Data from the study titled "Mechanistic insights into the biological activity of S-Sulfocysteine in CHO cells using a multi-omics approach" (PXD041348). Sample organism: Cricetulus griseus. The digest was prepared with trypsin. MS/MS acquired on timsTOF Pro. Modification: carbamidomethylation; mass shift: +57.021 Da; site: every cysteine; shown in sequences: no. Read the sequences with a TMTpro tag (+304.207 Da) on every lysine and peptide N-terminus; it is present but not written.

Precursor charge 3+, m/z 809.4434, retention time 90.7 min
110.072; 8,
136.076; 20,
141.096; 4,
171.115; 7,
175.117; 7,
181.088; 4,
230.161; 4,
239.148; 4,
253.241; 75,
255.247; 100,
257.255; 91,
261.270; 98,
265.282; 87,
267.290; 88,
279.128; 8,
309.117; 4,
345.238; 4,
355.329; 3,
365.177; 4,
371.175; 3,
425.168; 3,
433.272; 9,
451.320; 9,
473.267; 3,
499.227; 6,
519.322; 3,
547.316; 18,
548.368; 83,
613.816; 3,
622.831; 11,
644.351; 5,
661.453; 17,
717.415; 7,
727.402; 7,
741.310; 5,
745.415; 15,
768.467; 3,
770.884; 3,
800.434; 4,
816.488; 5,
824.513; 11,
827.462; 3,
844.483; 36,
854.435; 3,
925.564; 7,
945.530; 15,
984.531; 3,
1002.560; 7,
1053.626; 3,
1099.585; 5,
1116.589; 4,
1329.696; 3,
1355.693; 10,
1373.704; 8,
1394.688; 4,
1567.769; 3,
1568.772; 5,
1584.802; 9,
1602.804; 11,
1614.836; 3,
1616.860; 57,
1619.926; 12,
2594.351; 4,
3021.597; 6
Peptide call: QNPTVTGNQEQTYLPK [99%]
PTMs: only the fixed ones; Monoisotopic mass: 2425.3098 Da; Precursor mass error: -0.6 ppm; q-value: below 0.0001; Measured neutral mass: 2425.308 Da; Stretches of unproven order: P3-T4, Q9-E10
Marked peaks: y2 at 548.37, b5 at 844.48, Imm-Y at 136.08, b2 at 547.32, y3 at 661.45, b6 at 945.53, b4 at 745.42, b12 at 1602.80, y4 at 824.51, b10-H2O at 1355.69, b1 at 433.27, b12-H2O at 1584.80, y1 at 451.32, b10 at 1373.70, y5 at 925.56, a4 at 717.42, b4-H2O at 727.40, b7 at 1002.56, a5 at 816.49, b8 at 1116.59, b5-NH3 at 827.46, y6 at 1053.63, b7-H2O at 984.53, a2 at 519.32